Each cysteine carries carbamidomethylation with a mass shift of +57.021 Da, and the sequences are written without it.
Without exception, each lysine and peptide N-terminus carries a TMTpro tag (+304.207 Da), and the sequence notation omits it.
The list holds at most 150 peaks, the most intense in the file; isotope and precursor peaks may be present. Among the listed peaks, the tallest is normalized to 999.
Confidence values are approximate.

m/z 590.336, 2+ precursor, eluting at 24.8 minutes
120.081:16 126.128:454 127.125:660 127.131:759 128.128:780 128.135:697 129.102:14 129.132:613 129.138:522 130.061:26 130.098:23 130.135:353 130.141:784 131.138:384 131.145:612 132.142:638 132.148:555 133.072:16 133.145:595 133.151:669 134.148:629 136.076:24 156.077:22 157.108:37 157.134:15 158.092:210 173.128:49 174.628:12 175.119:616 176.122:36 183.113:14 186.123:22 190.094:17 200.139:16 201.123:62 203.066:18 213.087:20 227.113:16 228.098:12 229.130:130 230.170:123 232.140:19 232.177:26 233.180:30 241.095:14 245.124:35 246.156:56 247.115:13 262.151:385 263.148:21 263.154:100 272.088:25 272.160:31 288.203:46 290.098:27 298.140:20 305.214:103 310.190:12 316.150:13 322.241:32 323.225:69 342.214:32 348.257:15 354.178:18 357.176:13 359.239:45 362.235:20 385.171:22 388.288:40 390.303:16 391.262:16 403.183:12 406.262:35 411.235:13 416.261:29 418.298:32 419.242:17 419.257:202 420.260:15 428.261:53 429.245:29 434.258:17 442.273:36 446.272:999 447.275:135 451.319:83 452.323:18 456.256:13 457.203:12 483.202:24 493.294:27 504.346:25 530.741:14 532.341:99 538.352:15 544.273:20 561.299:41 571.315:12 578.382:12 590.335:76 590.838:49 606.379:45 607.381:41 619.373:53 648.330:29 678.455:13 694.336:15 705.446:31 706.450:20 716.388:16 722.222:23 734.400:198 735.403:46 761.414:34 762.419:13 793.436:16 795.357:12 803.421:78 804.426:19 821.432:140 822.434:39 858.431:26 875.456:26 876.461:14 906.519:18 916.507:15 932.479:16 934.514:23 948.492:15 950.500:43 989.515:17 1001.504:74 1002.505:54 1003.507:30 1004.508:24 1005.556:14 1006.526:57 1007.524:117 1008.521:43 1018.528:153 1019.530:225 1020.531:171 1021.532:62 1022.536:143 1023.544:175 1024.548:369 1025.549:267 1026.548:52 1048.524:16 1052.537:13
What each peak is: y4 = 446.272 | reporter ion = 130.141 | reporter ion = 128.128 | reporter ion = 127.131 | reporter ion = 128.135 | reporter ion = 133.151 | reporter ion = 127.125 | reporter ion = 132.142 | reporter ion = 134.148 | y1 = 175.119 | reporter ion = 129.132 | reporter ion = 131.145 | reporter ion = 133.145 | reporter ion = 132.148 | reporter ion = 129.138 | reporter ion = 126.128 | reporter ion = 131.138 | reporter ion = 130.135 | y1-NH3 = 158.092 | b1 = 419.257 | b4 = 734.400 | b5 = 821.432 | y4 13C = 447.275 | y2-NH3 = 229.130 | intact tag = 305.214 | b2 = 532.341 | b5-H2O = 803.421 | prec++ = 590.335 | int(LS) = 201.123 | y2 = 246.156 | b3 = 619.373 | y4-H2O = 428.261 | prec++ 13C = 590.838 | int(LS-CO) = 173.128 | b4 13C = 735.403 | y3 = 359.239 | y5 = 561.299 | b5 13C = 822.434 | y1-H2O = 157.108 | y1 13C = 176.122 | y7 = 761.414 | y3-NH3 = 342.214 | int(SLA) = 272.160 | y6 = 648.330 | y4-NH3 = 429.245 | int(SDS) = 290.098 | int(SDS-H2O) = 272.088 | a2 = 504.346 | b6 = 934.514 | y5-NH3 = 544.273 | int(LSD-H2O) = 298.140 | b5-H2O 13C = 804.426 | int(SD) = 203.066 | a6 = 906.519 | a1 = 391.262 | a5 = 793.436 | b4-H2O = 716.388 | b6-H2O = 916.507 | b1 13C = 420.260 | b7 = 1005.556 | int(LS-H2O) = 183.113 | y7 13C = 762.419 | int(LSD) = 316.150 | int(LSDS) = 403.183
Peptide call: NLSDSLAR
Estimated probability: 99%
Alternative assignments: -
PTMs: only the fixed ones
Chemical formula: C43[13C]7H87N13[15N]2O17
Matched intensity: 77%
Backbone bonds with an ion: 7 of 7
Observed mass: 1178.657 Da
Order not shown by the fragments: none

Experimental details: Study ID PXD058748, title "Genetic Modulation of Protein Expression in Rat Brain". Sample origin: Rattus norvegicus. The sample: material: whole brain. Digestion was done with trypsin. Fragmentation by HCD; spectra measured on Orbitrap Fusion.